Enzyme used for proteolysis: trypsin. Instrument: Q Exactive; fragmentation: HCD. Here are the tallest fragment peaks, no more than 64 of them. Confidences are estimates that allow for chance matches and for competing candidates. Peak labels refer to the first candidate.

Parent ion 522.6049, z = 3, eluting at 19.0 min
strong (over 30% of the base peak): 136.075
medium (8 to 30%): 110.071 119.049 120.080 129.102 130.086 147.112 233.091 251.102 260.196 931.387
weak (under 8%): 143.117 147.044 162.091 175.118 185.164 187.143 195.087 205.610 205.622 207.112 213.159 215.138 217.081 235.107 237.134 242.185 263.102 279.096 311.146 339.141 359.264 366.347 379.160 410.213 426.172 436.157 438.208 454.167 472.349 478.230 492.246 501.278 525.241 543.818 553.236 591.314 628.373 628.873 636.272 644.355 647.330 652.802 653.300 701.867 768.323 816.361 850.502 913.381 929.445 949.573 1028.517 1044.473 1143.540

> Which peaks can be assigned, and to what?
147.112 → y1
260.196 → y2
359.264 → y3
472.349 → y4
850.502 → y7
949.573 → y8
543.818 → y9++
644.355 → y12++
701.867 → y13++
279.096 → b2
931.387 → b9
129.102 → y1-H2O
130.086 → y1-NH3
242.185 → y2-H2O
913.381 → b9-H2O
251.102 → a2
185.164 → IV-CO internal
213.159 → IV internal
237.134 → HV internal
339.141 → GGSH internal
379.160 → TNY internal
478.230 → VTNY internal
492.246 → TNYI internal
110.071 → imm H
136.075 → imm Y

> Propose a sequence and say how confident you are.
#1 YDGGSHVTNYIVLK - near certain, 99%

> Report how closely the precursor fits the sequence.
The m/z should be 522.6035 in theory, so the error is +2.8 ppm.

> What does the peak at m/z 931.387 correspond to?
m/z 931.387 represents b9, namely the first 9 residues (YDGGSHVTN), charge 1+.